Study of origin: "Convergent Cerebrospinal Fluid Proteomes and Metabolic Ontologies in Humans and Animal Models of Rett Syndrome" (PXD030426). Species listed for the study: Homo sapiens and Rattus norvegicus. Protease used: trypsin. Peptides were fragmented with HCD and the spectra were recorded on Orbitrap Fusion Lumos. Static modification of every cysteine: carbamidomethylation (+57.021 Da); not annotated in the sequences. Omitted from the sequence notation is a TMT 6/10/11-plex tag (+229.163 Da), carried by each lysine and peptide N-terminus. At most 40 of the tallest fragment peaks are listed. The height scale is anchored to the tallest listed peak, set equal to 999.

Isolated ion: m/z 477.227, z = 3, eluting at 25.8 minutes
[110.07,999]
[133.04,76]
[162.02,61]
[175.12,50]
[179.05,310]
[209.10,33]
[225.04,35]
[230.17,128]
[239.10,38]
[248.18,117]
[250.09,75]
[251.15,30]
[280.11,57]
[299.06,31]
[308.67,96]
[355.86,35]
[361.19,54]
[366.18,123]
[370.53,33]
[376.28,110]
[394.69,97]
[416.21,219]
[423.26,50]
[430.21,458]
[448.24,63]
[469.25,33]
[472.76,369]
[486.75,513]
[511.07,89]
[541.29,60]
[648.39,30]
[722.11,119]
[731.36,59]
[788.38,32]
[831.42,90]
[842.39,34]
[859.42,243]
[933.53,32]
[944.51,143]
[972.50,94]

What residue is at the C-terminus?
C, cysteine.

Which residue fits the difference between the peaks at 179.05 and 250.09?
The interval measures 71.04 and matches alanine (A), residue mass 71.04.

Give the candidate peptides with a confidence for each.
1) RDDDGALHAAC	confident, 99%

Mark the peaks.
- 110.07: imm H
- 133.04: imm C(cam)
- 179.05: y1
- 209.10: internal HA
- 230.17: intact tag
- 250.09: y2
- 251.15: b2^2+
- 308.67: b3^2+
- 366.18: b4^2+
- 394.69: b5^2+
- 430.21: b6^2+
- 486.75: b7^2+
- 731.36: b4
- 788.38: b5
- 831.42: a6
- 842.39: b6-17
- 859.42: b6
- 944.51: a7
- 972.50: b7

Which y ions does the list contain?
y1 and y2.

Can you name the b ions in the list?
b2, b3, b4, b5, b6 and b7.

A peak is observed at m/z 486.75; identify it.
What appears at m/z 486.75 is b7^2+, namely the first 7 residues (RDDDGAL), charge 2+.

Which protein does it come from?
Extracellular superoxide dismutase [Cu-Zn] (SOD3, P08294, Homo sapiens), residues 53 to 63.